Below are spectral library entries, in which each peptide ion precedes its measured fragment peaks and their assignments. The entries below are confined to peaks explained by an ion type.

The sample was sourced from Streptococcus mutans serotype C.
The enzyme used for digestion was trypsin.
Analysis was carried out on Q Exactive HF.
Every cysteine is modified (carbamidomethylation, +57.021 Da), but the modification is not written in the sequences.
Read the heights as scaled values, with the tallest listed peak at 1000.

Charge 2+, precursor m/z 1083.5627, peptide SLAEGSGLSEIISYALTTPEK
    173.128 [482] a2
    199.107 [80] internal-TP
    201.088 [244] internal-AE
    201.123 [562] b2
    227.103 [101] internal-PE
    254.150 [102] b3-H2O
    258.109 [165] internal-AEG
    258.144 [87] y2-H2O
    272.159 [295] b3
    330.167 [113] internal-LSE
    373.207 [1000] y3
    401.203 [99] b4
    435.224 [83] internal-ISYA
    440.214 [84] b5-H2O
    474.255 [336] y4
    575.302 [325] y5
    584.266 [157] b7-H2O
    688.385 [337] y6
    697.350 [162] b8-H2O
    715.367 [88] b8
    759.424 [330] y7
    922.486 [224] y8
    931.435 [79] b10
    1009.518 [682] y9
    1122.603 [671] y10
    1235.690 [339] y11
    1364.728 [303] y12
    1451.761 [829] y13
    1564.855 [148] y14
Est. probability: 0.99

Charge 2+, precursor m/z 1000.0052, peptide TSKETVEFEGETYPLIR
    175.119 [225] y1
    428.218 [156] b4-H2O
    446.222 [167] b4
    498.336 [214] y4
    547.267 [133] b5
    628.331 [155] b6-H2O
    948.512 [492] y8
    1077.545 [379] y9
    1224.627 [778] y10
    1353.666 [1000] y11
    1452.721 [407] y12
    1553.758 [608] y13
    1682.812 [431] y14
Est. probability: 0.99

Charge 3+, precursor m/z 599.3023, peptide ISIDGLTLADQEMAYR
    136.076 [537] immonium Y
    143.118 [189] internal-GL-CO
    157.133 [99] internal-LA-CO
    158.091 [68] y1-NH3
    159.077 [67] internal-AD-CO
    171.113 [236] internal-GL
    173.128 [318] a2
    175.119 [570] y1
    185.128 [85] internal-LA
    187.071 [103] internal-AD
    187.144 [310] internal-LT-CO
    197.129 [80] internal-LT-H2O
    201.123 [370] b2
    215.139 [244] internal-LT
    229.118 [84] internal-ID
    244.093 [250] internal-DQ
    286.140 [279] internal-IDG
    315.128 [68] internal-ADQ
    321.154 [106] y2-NH3
    338.183 [262] y2
    387.188 [82] internal-DGLT
    390.181 [83] y6-H2O²⁺
    409.218 [578] y3
    458.257 [95] a5
    468.243 [210] b5-H2O
    486.258 [80] b5
    523.232 [78] y4-NH3
    540.259 [1000] y4
    669.302 [838] y5
    682.375 [208] b7-H2O
    780.332 [501] y6-NH3
    797.359 [769] y6
    895.352 [70] y7-NH3
    912.386 [755] y7
    983.422 [768] y8
    1096.513 [166] y9
    1197.553 [95] y10
Est. probability: 0.99